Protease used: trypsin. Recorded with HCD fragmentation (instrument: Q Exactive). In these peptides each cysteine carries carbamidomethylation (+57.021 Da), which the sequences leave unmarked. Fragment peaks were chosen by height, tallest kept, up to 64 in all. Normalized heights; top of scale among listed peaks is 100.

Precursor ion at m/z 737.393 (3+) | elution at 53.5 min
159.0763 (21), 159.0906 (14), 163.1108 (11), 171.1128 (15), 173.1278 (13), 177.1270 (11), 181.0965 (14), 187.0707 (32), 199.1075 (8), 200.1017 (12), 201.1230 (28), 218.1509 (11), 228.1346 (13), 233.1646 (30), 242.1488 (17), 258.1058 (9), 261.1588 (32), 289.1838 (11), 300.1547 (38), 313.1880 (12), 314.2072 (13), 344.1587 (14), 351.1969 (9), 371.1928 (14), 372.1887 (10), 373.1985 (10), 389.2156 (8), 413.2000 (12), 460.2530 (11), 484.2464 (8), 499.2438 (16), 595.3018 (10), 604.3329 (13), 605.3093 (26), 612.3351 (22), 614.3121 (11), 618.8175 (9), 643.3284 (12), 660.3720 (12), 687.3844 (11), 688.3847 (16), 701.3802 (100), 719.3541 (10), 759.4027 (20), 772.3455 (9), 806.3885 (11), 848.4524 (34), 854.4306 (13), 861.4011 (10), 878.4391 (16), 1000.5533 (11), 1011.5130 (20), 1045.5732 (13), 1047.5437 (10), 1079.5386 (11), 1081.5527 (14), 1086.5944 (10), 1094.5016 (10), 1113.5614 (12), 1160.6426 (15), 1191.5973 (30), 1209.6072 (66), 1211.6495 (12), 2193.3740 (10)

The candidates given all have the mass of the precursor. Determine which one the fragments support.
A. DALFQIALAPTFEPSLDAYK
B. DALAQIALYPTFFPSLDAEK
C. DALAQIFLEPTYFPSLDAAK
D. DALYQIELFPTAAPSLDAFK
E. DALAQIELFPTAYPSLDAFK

C fits best. b and y ions matched: 3 for A, 6 for B, 15 for C, 5 for D and 9 for E.

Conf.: strong, 90%
Ions assigned: y7 at 701.3802, y11 at 1209.6072, b3 at 300.1547, y8 at 848.4524, internal-IF at 261.1588, b2 at 187.0707, internal-IF-CO at 233.1646, y11-H2O at 1191.5973, y2-NH3 at 201.1230, y11++ at 605.3093, b6 at 612.3351, a2 at 159.0763, y9 at 1011.5130, b7 at 759.4027, internal-QI at 242.1488, b5 at 499.2438, internal-PT-CO at 171.1128, internal-PT-H2O at 181.0965, b4 at 371.1928, b10-NH3 at 1081.5527, y6 at 604.3329, internal-AQ at 200.1017, internal-PSLD at 413.2000, internal-LAQ at 313.1880, y2 at 218.1509, y3 at 289.1838, internal-AQIF at 460.2530, b6-NH3 at 595.3018, internal-DAA at 258.1058, y7++ at 351.1969, internal-QIF at 389.2156, internal-PT at 199.1075